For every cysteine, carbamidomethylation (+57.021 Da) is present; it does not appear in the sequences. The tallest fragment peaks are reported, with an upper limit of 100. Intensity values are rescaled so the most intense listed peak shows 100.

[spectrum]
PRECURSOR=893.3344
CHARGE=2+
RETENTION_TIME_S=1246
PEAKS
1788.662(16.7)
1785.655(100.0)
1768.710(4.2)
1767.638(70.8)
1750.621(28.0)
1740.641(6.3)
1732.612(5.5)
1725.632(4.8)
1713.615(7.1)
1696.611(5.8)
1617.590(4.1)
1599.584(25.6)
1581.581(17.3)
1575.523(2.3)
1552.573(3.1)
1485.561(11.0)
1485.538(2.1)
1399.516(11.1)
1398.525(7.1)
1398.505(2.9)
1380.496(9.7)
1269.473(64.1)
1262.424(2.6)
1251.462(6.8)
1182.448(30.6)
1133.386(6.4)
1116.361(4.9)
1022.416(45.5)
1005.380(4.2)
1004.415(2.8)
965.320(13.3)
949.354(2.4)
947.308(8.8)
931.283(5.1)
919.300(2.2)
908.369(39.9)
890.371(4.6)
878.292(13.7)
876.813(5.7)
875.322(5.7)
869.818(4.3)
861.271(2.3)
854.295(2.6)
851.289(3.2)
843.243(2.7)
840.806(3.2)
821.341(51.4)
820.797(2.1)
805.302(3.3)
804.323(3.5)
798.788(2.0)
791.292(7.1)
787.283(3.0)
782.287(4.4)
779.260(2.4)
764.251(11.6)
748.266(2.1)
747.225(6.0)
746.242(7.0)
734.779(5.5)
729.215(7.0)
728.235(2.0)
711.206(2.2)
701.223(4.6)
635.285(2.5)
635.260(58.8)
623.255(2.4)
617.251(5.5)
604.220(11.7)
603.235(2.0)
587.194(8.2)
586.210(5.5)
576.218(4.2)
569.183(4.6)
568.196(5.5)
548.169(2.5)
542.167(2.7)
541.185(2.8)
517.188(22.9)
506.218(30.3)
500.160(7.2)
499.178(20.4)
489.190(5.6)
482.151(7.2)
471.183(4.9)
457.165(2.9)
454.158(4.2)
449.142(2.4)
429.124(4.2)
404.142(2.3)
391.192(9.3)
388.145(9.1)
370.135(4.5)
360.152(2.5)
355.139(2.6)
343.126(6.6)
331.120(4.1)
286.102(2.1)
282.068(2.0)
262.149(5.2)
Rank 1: ADNSESCNSWEDESR
P(correct): 0.99
PTMs: only the fixed ones
Formula: C68H100N22O33S
Error: -0.1 ppm
Explained intensity: 70%
Backbone bonds with an ion: 12 of 14
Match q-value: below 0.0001
Peak identities: y2 at 262.149, a4 at 360.152, b4-H2O at 370.135, b4 at 388.145, y3 at 391.192, int(SCNS) at 449.142, y4-NH3 at 489.190, b5-H2O at 499.178, b5-NH3 at 500.160, y4 at 506.218, b5 at 517.188, b6-H2O at 586.210, b6-NH3 at 587.194, b6 at 604.220, y5-H2O at 617.251, y5 at 635.260, b7-H2O at 746.242, b7-NH3 at 747.225, b7 at 764.251, y13-H2O++ at 791.292, y6-NH3 at 804.323, y6 at 821.341, b8-NH3 at 861.271, b8 at 878.292, y7-H2O at 890.371, y7 at 908.369, b9-H2O at 947.308, b9 at 965.320, y8-H2O at 1004.415, y8-NH3 at 1005.380, y8 at 1022.416, b10-H2O at 1133.386, y9 at 1182.448, y10-H2O at 1251.462, b11-H2O at 1262.424, y10 at 1269.473, y11-H2O at 1380.496, y11 at 1398.525, y11 M+1 at 1399.516, y12 at 1485.561, y13-H2O at 1581.581, y13 at 1599.584, y14-H2O at 1696.611, parent at 1785.655

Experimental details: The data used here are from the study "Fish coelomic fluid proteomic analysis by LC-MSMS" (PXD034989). The protease used was trypsin. Acquisition instrument: timsTOF Pro.